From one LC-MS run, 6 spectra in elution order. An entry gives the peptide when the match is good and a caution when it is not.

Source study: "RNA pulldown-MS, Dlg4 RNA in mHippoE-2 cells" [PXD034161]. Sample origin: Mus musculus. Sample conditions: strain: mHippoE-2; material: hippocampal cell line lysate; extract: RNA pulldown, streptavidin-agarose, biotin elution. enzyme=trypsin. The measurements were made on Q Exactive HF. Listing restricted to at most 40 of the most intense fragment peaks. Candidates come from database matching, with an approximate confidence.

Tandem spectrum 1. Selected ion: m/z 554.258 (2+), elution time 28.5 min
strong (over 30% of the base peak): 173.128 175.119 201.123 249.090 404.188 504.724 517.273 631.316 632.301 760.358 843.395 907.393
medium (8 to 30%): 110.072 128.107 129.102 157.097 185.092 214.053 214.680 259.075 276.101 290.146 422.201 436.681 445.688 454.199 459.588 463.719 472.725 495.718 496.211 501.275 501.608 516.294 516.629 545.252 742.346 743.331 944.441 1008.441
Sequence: none found

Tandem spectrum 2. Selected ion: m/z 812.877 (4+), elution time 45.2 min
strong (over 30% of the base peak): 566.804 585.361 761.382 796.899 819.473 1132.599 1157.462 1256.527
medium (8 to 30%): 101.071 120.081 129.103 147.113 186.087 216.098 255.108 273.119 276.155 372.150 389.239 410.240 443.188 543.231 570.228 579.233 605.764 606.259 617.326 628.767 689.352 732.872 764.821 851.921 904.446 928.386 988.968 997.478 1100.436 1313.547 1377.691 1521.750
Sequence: unidentified

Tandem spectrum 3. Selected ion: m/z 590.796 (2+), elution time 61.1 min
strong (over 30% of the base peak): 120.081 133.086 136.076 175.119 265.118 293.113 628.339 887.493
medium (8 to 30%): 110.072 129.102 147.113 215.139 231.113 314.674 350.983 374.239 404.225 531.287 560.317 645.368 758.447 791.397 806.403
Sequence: no reliable match

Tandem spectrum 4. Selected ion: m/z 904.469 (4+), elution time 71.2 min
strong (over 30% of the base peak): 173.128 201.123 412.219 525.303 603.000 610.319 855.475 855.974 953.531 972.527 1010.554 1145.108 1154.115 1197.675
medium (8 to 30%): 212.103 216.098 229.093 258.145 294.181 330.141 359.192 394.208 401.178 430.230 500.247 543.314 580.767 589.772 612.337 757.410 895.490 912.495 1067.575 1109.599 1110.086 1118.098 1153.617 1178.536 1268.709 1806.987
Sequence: TVGTALSSSGM[Oxidation]TSIATNNVPPVSSAAPKPTSWAAIAR, 90%
Peak labels: y18 3+ = 603.000, a2 = 173.128, y19 2+ = 953.531, y11 = 1197.675, b2 = 201.123, y17 2+ iso1 = 855.974, y23 2+ iso1 = 1154.115, b5-H2O = 412.219, b6-H2O = 525.303, y23-NH3 2+ = 1145.108, y20 2+ = 1010.554, y17 2+ = 855.475, y9 = 972.527, y22 2+ = 1118.098, y21 2+ = 1067.575, y23 2+ = 1153.617, b13-H2O = 1178.536, b5 = 430.230, b6 = 543.314, NN internal = 229.093, TNN internal = 330.141, y18 = 1806.987, VPP internal = 294.181, y12 = 1268.709, b4 = 359.192, b7-H2O = 612.337, TN internal = 216.098, ATNN internal = 401.178, b3 = 258.145, y18-NH3 2+ = 895.490, y15 2+ = 757.410

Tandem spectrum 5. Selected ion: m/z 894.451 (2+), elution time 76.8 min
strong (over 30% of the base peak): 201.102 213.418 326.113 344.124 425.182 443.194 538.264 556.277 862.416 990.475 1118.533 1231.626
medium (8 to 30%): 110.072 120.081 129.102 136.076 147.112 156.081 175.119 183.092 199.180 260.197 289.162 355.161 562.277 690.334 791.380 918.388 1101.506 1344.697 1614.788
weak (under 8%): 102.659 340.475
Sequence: no peptide assigned

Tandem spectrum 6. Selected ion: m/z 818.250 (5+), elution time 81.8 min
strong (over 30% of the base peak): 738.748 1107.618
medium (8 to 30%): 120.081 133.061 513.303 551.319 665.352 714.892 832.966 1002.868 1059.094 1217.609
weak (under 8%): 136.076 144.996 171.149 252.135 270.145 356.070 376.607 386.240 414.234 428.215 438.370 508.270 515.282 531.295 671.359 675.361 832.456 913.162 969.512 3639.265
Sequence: none found